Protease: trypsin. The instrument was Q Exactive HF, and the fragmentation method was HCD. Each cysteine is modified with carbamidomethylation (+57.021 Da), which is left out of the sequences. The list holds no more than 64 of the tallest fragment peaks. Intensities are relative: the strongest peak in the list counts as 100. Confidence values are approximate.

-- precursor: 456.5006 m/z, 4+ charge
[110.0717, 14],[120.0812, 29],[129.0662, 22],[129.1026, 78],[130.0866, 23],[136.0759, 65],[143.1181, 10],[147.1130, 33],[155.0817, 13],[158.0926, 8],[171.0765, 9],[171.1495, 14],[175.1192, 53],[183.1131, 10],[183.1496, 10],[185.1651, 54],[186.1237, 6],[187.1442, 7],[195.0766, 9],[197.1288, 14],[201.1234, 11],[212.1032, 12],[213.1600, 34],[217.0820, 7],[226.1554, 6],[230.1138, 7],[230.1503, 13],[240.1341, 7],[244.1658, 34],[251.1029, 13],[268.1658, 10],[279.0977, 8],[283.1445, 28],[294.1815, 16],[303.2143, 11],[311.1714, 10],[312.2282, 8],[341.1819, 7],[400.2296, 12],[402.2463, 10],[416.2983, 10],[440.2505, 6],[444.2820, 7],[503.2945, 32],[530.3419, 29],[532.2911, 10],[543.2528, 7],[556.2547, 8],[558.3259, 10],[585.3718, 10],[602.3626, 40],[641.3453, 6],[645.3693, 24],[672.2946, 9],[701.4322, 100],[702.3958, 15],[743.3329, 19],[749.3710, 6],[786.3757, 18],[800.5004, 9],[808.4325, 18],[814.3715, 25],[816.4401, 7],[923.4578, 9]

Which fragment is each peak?
* 175.12 = y1 +R
* 303.21 = y2 +K
* 416.30 = y3 +L
* 530.34 = y4 +N
* 645.37 = y5 +D
* 808.43 = y6 +Y
* 923.46 = y7 +D
* 230.15 = b2 +TK
* 558.33 = b5 +VTQ
* 158.09 = y1-NH3
* 136.08 = imm Y

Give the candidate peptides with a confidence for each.
TKVTQLQTDYDNLKR
Estimated confidence: almost certain, 99%
Competing matches: nothing close

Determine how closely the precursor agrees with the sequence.
The calculated m/z is 456.4969, so the error is +8.1 ppm.

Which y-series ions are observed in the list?
y1, y2, y3, y4, y5, y6 and y7.